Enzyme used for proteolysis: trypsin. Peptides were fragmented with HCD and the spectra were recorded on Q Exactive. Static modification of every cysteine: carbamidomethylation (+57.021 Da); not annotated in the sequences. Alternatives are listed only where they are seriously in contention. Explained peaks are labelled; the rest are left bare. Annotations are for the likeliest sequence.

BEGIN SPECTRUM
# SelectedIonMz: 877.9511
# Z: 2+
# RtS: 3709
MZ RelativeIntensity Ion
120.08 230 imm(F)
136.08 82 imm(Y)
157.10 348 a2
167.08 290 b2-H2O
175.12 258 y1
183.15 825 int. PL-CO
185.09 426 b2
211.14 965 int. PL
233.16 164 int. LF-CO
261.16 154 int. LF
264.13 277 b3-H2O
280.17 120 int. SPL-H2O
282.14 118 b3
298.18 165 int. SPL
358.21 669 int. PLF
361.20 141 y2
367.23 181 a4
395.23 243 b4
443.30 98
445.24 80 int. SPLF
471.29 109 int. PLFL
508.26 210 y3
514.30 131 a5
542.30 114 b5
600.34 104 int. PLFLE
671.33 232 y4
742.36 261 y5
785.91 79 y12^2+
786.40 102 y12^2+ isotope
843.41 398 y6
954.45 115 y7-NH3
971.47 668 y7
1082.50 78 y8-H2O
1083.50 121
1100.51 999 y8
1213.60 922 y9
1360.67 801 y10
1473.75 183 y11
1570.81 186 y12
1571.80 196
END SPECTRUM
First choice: PSPLFLEQTAYFWR [0.99]
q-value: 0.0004
Observed mass: 1753.888 Da